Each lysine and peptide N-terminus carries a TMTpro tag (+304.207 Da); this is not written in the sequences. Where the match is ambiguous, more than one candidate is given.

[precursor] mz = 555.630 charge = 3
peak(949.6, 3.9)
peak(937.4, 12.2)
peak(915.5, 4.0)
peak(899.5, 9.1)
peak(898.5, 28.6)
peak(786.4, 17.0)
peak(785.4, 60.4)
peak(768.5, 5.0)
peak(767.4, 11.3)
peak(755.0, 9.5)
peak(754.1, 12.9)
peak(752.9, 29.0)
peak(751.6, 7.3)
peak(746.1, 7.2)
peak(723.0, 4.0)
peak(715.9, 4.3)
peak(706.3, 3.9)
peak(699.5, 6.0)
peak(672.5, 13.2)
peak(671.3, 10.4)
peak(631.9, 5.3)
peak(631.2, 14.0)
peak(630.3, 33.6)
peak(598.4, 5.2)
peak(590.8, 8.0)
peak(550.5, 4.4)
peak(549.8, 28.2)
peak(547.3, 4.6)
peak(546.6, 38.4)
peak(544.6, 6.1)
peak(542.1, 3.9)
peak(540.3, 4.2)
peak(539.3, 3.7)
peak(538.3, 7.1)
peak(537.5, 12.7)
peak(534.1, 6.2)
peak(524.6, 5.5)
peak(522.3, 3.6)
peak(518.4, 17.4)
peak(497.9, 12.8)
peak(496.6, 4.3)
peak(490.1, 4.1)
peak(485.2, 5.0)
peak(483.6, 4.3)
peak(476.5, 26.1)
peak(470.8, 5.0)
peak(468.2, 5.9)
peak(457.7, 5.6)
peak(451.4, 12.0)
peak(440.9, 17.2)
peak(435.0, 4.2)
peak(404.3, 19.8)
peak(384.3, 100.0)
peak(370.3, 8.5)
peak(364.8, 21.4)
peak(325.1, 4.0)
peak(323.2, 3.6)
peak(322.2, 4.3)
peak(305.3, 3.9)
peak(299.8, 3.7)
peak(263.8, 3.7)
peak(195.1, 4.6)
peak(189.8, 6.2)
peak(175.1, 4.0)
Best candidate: VPEHLNDAYFR
Certainty: very strong
Elemental formula: C70[13C]7H114N18[15N]2O21; Explained intensity: 58%; Bond coverage: 8 of 10; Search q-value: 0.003; Species: Drosophila melanogaster; Order not fixed by the main ion series: P2-E3, D7-A8
Explained peaks: 175.1 (y1) | 322.2 (y2) | 384.3 (b4^2) | 404.3 (b1) | 440.9 (b5^2 or y7-H2O^2) | 468.2 (y3-NH3) | 485.2 (y3) | 497.9 (b6^2) | 518.4 (y8^2) | 546.6 (b7-H2O^2) | 549.8 (prec-H2O^3) | 590.8 (b8^2) | 630.3 (b3) | 671.3 (y5) | 672.5 (b9^2) | 767.4 (b4 or y6-H2O) | 785.4 (y6) | 786.4 (y6 isotope) | 898.5 (y7) | 899.5 (y7 isotope)

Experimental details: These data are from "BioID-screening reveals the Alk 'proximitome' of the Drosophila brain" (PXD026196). The specimen is from Drosophila melanogaster. Recorded for this sample: material: larval brain; extract: streptavidin pull-down of biotinylated proteins. Enzyme: trypsin. Note that the data were acquired on Orbitrap Fusion Lumos with CID fragmentation. Fragments were measured at unit resolution, so match them within 0.5 m/z.